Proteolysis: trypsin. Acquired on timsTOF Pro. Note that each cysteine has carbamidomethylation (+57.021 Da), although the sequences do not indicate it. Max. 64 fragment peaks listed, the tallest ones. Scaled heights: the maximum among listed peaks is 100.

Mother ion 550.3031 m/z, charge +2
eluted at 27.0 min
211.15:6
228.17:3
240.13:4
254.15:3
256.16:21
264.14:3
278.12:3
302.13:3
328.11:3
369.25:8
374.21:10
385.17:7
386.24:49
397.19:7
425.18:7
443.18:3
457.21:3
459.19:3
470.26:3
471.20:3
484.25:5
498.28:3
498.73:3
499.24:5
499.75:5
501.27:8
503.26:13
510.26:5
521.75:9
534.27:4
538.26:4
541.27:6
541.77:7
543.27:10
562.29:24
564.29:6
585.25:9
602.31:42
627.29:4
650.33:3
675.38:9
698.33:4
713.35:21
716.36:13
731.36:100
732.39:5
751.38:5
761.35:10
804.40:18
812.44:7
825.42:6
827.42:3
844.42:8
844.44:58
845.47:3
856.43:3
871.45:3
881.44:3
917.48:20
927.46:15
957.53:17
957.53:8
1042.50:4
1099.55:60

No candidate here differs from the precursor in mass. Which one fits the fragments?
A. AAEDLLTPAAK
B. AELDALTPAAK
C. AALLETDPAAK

The answer is C.

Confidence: 99%
Annotation:
  386.24 y4
  501.27 y5
  602.31 y6
  731.36 y7
  844.44 y8
  957.53 y9
  256.16 b3
  369.25 b4
  713.35 y7-18
  470.26 y9-18^2+
  228.17 a3
  240.13 internal PAA
  385.17 internal TDPA
  443.18 internal ETDP